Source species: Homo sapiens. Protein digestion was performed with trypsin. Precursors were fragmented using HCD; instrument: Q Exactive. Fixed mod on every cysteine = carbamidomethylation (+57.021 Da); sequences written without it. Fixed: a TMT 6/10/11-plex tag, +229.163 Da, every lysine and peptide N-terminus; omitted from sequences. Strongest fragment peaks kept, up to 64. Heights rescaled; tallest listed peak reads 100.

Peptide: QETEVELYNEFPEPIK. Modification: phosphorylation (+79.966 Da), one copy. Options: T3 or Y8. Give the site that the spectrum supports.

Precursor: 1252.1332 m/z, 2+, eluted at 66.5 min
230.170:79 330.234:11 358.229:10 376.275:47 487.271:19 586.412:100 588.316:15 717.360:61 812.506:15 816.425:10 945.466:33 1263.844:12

The modification is placed on Y8, which gives QETEVELY(+79.97)NEFPEPIK. ion(s): b3 at 588.316, b4 at 717.360 and b6 at 945.466 | fits: Y8 | does not fit: T3.

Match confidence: 99%
Fragment annotation:
586.412 → y3
230.170 → intact tag
717.360 → b4
376.275 → y1
945.466 → b6
487.271 → b2
812.506 → y5
588.316 → b3
330.234 → a1
816.425 → b5
358.229 → b1